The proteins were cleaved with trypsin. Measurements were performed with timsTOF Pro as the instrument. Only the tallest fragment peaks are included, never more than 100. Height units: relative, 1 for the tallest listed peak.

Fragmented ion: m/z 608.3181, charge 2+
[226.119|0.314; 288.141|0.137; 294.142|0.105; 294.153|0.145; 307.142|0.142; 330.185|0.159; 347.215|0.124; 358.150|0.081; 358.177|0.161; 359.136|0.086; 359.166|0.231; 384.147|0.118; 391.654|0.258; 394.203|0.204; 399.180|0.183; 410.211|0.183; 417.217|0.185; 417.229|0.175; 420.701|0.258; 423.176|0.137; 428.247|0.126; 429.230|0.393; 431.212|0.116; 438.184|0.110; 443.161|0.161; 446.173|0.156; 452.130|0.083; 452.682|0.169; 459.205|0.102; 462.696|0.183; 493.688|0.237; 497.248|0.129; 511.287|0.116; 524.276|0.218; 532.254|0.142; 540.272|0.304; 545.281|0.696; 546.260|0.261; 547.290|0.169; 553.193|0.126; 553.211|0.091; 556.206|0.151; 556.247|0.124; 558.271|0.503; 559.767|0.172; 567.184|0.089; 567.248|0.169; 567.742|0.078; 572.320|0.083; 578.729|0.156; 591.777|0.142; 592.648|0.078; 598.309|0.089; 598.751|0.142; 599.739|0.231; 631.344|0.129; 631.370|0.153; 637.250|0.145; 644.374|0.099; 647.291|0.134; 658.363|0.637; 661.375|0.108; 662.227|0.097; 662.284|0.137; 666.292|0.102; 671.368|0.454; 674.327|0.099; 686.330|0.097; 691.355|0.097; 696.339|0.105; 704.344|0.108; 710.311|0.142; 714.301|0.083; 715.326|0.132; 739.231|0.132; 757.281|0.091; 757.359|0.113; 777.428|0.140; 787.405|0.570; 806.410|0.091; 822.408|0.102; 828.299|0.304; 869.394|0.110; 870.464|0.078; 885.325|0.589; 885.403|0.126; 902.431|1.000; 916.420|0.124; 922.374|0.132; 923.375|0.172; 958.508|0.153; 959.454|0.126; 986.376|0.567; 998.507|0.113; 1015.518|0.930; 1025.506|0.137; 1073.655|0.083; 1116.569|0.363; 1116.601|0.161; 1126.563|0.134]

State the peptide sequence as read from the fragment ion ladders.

The precursor is at m/z 608.3181, its charge is 2+, and its neutral mass is 1214.622 Da.

y series read C-terminus first; origin at water plus a proton (19.018):
y? 417.217: +398.199 = a stretch that the mass alone does not identify
y? 545.281: +128.064 = Q
y? 658.363: +113.082 = L/I
y? 787.405: +129.042 = E
y? 902.431: +115.026 = D
y? 1015.518: +113.087 = L/I
y? 1116.569: +101.051 = T
From: last y ion; to: whole peptide (MH+); difference: 99.06 = V

b-ion ladder, read starting at the N-terminus, from a single proton (1.007):
b? 429.230: +428.223 = a stretch that the mass alone does not identify
b? 558.271: +129.041 = E
b? 671.368: +113.097 = L/I

These singly charged ions give only part of the sequence: VTLDELQ[398.199 Da]. Each L may be isoleucine.

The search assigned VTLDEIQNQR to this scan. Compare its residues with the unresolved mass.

398.199: NQR, 398.203 by calculation
The whole peptide comes to 1214.626 Da, against 1214.622 measured.

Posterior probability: 99%
Assigned peaks: 394.203 = y6++, 417.217 = y3, 429.230 = b4, 459.205 = internal TLDE, 540.272 = b5-H2O, 545.281 = y4, 558.271 = b5, 658.363 = y5, 671.368 = b6, 787.405 = y6, 885.403 = y7-NH3, 902.431 = y7, 998.507 = y8-NH3, 1015.518 = y8, 1116.569 = y9
Looks chimeric with: DLTGAGM(+15.99)MDC(+57.02)K (2+), giving 307.142 = y2, 553.211 = y4, 662.284 = b7, 828.299 = y7, 885.325 = y8, 986.376 = y9